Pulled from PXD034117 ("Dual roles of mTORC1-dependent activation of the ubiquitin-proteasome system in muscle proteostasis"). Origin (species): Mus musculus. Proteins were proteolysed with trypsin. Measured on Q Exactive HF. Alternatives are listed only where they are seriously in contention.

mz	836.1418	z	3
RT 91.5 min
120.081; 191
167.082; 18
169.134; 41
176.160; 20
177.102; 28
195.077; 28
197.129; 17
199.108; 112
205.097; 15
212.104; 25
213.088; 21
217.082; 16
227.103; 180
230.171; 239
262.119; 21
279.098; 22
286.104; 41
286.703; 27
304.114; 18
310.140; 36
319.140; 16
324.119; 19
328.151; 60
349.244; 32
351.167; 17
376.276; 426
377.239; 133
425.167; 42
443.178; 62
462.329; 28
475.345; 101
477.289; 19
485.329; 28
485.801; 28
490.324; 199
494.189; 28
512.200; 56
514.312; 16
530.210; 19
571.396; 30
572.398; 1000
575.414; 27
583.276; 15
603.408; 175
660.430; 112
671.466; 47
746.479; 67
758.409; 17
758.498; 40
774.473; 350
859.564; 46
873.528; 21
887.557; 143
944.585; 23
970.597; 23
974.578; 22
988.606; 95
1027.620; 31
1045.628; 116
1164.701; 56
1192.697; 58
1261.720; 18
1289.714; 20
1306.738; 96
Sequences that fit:
#1 (tmt)-FLLGNLTGFNPETDSVPVK(tmt) (almost certain, 99%)
PTMs: a TMT 6/10/11-plex tag on the N-terminus and a TMT 6/10/11-plex tag on K19
Share of listed intensity explained: 91%
Precursor neutral mass: 2505.404 Da
Order not fixed by the main ion series: P11-E12
Peak assignments:
120.081 → immonium F
169.134 → internal VP-CO
177.102 → internal GF-CO
197.129 → internal VP
199.108 → internal PE-CO
205.097 → internal GF
212.104 → internal NP
217.082 → internal TD
227.103 → internal PE
230.171 → whole tag
262.119 → internal FN
286.104 → internal TDS-H2O
286.703 → y3 2+
304.114 → internal TDS
310.140 → internal PET-H2O
319.140 → internal GFN
328.151 → internal PET
349.244 → a1
376.276 → y1
377.239 → b1
443.178 → internal PETD
462.329 → a2
475.345 → y2
490.324 → b2
530.210 → internal PETDS
572.398 → y3
575.414 → a3
603.408 → b3
660.430 → b4
671.466 → y4
746.479 → a5
758.498 → y5
774.473 → b5
859.564 → a6
873.528 → y6
887.557 → b6
970.597 → b7-H2O
974.578 → y7
988.606 → b7
1027.620 → b8-H2O
1045.628 → b8
1164.701 → a9
1192.697 → b9
1289.714 → b10-NH3
1306.738 → b10